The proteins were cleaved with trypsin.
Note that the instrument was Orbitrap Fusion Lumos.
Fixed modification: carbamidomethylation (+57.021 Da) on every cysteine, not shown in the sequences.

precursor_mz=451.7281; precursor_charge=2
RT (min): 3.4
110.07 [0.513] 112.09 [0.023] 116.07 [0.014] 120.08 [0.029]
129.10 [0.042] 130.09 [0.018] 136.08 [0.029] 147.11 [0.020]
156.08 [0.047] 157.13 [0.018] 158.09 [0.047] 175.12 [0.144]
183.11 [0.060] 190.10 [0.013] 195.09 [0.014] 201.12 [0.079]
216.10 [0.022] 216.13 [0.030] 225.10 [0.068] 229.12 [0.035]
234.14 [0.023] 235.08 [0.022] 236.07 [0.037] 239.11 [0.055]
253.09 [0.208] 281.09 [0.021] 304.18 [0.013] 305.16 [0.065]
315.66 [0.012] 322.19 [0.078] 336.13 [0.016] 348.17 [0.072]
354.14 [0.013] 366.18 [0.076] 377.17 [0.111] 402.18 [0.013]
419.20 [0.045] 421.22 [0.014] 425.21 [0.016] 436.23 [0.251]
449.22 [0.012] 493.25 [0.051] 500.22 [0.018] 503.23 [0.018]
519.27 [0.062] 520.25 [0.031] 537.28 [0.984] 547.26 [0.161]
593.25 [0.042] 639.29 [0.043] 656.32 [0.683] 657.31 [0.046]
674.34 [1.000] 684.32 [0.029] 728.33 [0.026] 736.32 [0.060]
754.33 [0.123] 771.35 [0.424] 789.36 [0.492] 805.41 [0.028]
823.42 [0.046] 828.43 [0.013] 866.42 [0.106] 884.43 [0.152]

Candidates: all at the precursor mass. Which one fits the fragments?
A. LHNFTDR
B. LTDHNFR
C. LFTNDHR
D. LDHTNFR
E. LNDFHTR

Candidate D, LDHTNFR. Ion matches (b and y): 3 for A, 5 for B, 3 for C, 9 for D and 3 for E.

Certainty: very strong
Matched peaks:
ion	m/z
imm. H	110.07
imm. R-17	112.09
imm. F	120.08
y1-17	158.09
y1	175.12
a2	201.12
TN internal	216.10
DH-28 internal	225.10
b2	229.12
HT internal	239.11
DH internal	253.09
y2-18	304.18
y2-17	305.16
y2	322.19
DHT-18 internal	336.13
b3-18	348.17
DHT internal	354.14
b3	366.18
y3-17	419.20
y3	436.23
b4-18	449.22
HTNF internal	500.22
y4-18	519.27
y4-17	520.25
y4	537.28
y5-18	656.32
y5-17	657.31
y5	674.34
b6	728.33
y6-18	771.35
y6	789.36